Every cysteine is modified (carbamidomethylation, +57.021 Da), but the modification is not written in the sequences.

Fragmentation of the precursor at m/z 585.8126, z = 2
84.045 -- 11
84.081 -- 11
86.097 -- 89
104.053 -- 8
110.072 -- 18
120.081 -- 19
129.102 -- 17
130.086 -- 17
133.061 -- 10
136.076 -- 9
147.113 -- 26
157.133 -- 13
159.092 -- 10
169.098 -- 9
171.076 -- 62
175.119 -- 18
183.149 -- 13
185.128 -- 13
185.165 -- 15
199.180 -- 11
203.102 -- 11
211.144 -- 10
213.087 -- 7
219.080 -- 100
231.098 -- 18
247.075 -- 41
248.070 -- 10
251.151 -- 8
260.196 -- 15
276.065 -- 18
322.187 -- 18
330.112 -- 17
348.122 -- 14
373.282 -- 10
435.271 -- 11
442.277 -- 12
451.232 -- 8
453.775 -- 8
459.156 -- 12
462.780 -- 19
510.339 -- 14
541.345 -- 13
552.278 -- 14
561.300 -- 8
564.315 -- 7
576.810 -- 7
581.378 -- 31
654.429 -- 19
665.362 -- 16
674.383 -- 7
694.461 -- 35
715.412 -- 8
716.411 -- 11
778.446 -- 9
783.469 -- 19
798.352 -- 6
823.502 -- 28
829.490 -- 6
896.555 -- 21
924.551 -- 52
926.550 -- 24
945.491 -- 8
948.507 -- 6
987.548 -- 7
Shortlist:
#1 DMTEIAHILK: 0.99
Modified residues: none | Monoisotopic mass: 1169.6114 Da | Mass error: -0.7 ppm | Explained intensity: 62% | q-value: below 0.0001 | Protein match: DNA-binding response regulator (EHO51_16485, A0A3G8MBN0) | Position in protein: 162-171
Identified fragments:
  147.113 y1
  260.196 y2
  373.282 y3
  510.339 y4
  581.378 y5
  694.461 y6
  823.502 y7
  924.551 y8
  462.780 y8^2+
  247.075 b2
  348.122 b3
  798.352 b7
  129.102 y1-H2O
  130.086 y1-NH3
  453.775 y8-H2O^2+
  330.112 b3-H2O
  459.156 b4-H2O
  219.080 a2
  576.810 precursor-H2O^2+
  157.133 internal IA-CO
  185.128 internal IA
  203.102 internal TE-CO
  213.087 internal TE-H2O
  231.098 internal TE
  251.151 internal HI
  322.187 internal IAH
  435.271 internal IAHI
  451.232 internal EIAH
  84.045 E-H2O immonium
  84.081 K-NH3 immonium
  86.097 L/I immonium
  104.053 M immonium
  110.072 H immonium

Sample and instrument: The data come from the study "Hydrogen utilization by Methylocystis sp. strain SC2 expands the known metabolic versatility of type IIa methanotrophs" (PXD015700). Species of origin: Methylocystis hydrogenophila. Experimental condition: strain: SC2; material: cells. Protease: trypsin. Note that the instrument was Q Exactive.